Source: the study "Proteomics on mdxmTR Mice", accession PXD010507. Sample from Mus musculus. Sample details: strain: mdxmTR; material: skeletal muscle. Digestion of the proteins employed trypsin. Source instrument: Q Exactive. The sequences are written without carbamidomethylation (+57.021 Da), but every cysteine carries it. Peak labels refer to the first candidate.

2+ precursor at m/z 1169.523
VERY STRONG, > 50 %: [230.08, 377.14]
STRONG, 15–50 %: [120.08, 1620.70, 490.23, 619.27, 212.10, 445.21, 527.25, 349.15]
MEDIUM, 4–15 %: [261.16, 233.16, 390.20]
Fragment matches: 120.08 = imm F; 212.10 = internal-PN; 230.08 = b2; 233.16 = internal-FL-28; 261.16 = internal-FL; 349.15 = a3; 377.14 = b3; 390.20 = internal-FLE; 490.23 = b4; 527.25 = internal-PNLSD; 619.27 = b5; 1620.70 = y14
Candidate sequences:
* DNFLEVPNLSDSVCEDEEVK | 90%
Chemical formula: C98H152N24O40S
Bond coverage: 5 of 19
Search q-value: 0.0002
Measured neutral mass: 2337.031 Da
Residues the ladder does not order: D1-N2, P7-K20